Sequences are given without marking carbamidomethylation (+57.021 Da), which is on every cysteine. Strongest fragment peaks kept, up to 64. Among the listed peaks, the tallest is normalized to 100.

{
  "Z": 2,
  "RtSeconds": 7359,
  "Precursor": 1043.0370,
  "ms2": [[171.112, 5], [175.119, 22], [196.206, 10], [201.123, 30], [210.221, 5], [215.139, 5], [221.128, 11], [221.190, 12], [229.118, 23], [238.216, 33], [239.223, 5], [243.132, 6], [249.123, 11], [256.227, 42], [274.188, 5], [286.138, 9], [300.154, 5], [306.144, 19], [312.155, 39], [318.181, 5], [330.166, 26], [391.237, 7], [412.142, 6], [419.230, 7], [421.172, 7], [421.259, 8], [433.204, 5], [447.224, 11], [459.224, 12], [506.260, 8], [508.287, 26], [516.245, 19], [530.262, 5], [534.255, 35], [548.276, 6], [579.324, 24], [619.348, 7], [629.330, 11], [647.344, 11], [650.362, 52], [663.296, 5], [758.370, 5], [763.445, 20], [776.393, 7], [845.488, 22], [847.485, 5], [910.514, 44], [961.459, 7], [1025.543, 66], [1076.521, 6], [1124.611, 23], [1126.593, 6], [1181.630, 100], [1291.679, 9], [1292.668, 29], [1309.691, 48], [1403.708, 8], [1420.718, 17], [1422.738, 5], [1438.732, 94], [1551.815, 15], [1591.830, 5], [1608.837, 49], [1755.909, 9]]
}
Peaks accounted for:
1181.630 → y11+
1438.732 → y13+
1025.543 → y9+
650.362 → y6+
1608.837 → y15+
1309.691 → y12+
910.514 → y8+
312.155 → b3-H2O+
534.255 → b5+
201.123 → a2+
1292.668 → y12-NH3+
508.287 → y4+
330.166 → b3+
579.324 → y5+
1124.611 → y10+
229.118 → b2+
175.119 → y1+
763.445 → y7+
306.144 → int(TFG)
516.245 → b5-H2O+
1420.718 → y13-H2O+
1551.815 → y14+
459.224 → b4-H2O+
447.224 → int(FGIE)
629.330 → b6-H2O+
647.344 → b6+
249.123 → int(TF)
221.128 → int(TF-CO)
1291.679 → y12-H2O+
1755.909 → y16+
421.259 → y3+
506.260 → a5+
419.230 → int(ITFG)
619.348 → a6+
961.459 → b9+
243.132 → int(IE)
318.181 → int(FGI)
300.154 → int(GIE)
171.112 → int(GI)
274.188 → y2+
758.370 → b7-H2O+
215.139 → int(IT)
Candidate: DITFGIEQGVDFIAASFVR [99%]
PTMs: none | Precursor error: +0.8 ppm | Share of listed intensity explained: 81% | Bonds covered: 17 of 18 | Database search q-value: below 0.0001 | Protein: Pyruvate kinase (BATR1942_12375, A0ABM5M011) | Position in protein: 177-195 | Precursor neutral mass: 2084.059 Da | Order not shown by the fragments: D1-I2

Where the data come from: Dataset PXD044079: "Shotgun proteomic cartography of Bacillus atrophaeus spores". Sample species: Bacillus atrophaeus ATCC 9372. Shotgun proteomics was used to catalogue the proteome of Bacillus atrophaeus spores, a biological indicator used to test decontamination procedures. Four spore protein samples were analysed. Experimental condition: strain: ATCC 9372; material: spores; extract: SDS-PAGE single band, trypsin digest. The protease used was trypsin. Spectrometer: Q Exactive HF.